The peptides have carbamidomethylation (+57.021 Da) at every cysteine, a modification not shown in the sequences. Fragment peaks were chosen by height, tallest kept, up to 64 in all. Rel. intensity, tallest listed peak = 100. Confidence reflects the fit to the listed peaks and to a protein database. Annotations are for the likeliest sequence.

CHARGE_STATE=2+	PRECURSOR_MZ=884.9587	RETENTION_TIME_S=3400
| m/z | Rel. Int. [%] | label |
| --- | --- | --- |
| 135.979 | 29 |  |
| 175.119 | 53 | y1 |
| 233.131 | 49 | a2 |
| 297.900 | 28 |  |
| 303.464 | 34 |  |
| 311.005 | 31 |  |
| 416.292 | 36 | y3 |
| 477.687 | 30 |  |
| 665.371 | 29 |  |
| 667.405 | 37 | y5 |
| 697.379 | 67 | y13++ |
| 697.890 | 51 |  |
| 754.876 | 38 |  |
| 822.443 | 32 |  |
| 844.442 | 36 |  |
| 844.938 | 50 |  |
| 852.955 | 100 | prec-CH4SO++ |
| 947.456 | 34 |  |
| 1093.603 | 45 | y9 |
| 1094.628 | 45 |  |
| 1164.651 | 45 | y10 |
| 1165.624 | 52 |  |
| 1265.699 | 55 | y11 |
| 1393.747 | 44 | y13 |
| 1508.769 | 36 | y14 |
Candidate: M[+15.9949]IDGATAQNALNHIKR, 0.99
Mods: oxidation on M1
Formula: C73H125N25O24S
Calculated monoisotopic mass: 1767.9050 Da
Precursor error: -1.2 ppm
Backbone bonds with an ion: 8 of 15
Observed mass: 1767.903 Da

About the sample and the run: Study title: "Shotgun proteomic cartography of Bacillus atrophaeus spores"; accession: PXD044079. Source species: Bacillus atrophaeus ATCC 9372. Conditions of this sample: strain: ATCC 9372; material: spores; extract: SDS-PAGE single band, trypsin digest. Proteins were cut into peptides with trypsin. Measured on Q Exactive HF.